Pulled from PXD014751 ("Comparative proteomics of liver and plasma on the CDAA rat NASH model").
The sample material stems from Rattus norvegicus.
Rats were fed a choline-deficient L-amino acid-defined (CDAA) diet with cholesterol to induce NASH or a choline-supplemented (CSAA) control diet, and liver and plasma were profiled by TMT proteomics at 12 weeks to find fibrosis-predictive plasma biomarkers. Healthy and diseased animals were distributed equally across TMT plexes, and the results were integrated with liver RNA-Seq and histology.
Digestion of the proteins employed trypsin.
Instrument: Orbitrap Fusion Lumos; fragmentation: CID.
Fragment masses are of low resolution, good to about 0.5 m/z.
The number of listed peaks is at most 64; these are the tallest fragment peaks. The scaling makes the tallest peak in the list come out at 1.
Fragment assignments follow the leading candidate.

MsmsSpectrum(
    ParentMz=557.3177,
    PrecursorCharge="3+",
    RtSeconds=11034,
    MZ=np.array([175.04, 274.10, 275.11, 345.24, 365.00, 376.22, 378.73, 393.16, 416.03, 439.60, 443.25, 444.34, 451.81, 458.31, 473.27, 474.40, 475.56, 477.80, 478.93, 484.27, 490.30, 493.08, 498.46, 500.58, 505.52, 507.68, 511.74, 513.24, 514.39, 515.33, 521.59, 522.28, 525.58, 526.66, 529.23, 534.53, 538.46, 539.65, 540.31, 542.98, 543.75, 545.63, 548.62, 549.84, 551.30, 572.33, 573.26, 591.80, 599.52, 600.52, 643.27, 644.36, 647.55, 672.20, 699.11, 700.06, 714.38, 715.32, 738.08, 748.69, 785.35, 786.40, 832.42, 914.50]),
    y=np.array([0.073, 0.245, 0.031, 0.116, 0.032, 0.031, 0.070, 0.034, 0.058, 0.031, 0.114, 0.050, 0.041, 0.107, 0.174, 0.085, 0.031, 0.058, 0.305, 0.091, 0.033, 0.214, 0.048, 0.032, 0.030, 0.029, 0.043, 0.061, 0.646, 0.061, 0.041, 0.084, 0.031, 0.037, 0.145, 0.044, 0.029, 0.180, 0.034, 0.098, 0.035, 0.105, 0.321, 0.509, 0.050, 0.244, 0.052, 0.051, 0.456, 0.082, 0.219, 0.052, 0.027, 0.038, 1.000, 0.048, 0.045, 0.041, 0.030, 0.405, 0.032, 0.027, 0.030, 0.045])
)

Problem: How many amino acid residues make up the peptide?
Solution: Peptide length = 14 residues.

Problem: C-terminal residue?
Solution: R (arginine).

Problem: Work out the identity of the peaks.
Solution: 175.04 -> y1 +R | 274.10 -> y2 +V | 345.24 -> y3 +A | 473.27 -> y4 +Q | 572.33 -> y5 +V | 714.38 -> y7 +AA | 785.35 -> y8 +A | 393.16 -> y8^2 | 914.50 -> y9 +E | 443.25 -> b6^2 | 478.93 -> b7^2 +A | 549.84 -> b9^2 +AA | 599.52 -> b10^2 +V | 699.11 -> b12^2 +QA | 748.69 -> b13^2 +V | 514.39 -> y10^2 or b8^2 | 643.27 -> y6 or b4 | 573.26 -> y5+i

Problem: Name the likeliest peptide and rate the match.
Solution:
* [+229.1629]-LANDIEAAAVQAVR: confident

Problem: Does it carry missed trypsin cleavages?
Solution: No site was missed.